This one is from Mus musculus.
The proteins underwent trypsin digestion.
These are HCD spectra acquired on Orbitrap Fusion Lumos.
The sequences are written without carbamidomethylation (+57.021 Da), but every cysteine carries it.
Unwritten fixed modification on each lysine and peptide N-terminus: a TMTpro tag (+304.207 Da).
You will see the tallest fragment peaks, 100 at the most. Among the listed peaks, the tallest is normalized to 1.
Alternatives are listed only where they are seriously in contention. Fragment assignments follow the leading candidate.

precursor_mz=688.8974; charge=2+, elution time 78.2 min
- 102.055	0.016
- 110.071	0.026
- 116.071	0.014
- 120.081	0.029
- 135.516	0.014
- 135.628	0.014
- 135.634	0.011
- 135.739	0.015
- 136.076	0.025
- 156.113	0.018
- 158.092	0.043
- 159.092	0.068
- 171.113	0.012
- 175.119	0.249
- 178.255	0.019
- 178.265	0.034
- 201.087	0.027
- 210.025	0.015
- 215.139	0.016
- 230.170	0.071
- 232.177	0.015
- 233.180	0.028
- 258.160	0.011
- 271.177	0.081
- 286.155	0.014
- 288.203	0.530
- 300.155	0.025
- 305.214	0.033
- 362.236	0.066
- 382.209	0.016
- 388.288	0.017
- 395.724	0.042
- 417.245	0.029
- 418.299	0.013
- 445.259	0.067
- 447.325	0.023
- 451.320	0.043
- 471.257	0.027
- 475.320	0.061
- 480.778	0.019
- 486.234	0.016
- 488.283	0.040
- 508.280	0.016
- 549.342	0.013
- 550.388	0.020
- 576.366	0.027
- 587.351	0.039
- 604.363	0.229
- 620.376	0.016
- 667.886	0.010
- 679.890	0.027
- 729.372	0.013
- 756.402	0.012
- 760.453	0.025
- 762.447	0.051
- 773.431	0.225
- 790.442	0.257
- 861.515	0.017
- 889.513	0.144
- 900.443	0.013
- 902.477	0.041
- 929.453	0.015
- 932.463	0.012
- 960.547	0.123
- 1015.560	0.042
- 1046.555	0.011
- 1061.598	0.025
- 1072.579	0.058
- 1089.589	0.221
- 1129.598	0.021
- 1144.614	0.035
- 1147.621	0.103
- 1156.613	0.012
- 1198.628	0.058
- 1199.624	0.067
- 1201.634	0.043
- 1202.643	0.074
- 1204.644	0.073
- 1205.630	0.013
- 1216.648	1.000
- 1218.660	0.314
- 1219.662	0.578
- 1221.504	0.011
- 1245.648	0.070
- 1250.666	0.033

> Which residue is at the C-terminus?
Arginine, R.

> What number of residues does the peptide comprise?
Number of residues: 9.

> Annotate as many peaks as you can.
175.119  y1+
288.203  y2+
417.245  y3+
488.283  y4+
587.351  y5+
773.431  y6+
902.477  y7+
1015.560  y8+
508.280  y8++
362.236  b1+
475.320  b2+
604.363  b3+
790.442  b4+
889.513  b5+
960.547  b6+
1089.589  b7+
158.092  y1-NH3+
271.177  y2-NH3+
471.257  y4-NH3+
756.402  y6-NH3+
447.325  a2+
576.366  a3+
762.447  a4+
861.515  a5+
1061.598  a7+
679.890  precursor-H2O++
171.113  internal VA
201.087  internal AE
258.160  internal WV-CO
286.155  internal WV
300.155  internal VAE
486.234  internal EWVA
102.055  imm. E
159.092  imm. W
305.214  whole tag

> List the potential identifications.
{"GLEWVAEIR": 0.99}

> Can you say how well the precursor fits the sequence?
theoretical_mz=688.8965; error=+1.3 ppm.

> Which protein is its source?
Ig heavy chain V-III region A4 (P01796), residues 44 to 52; it is shared, with other genes numbering 13.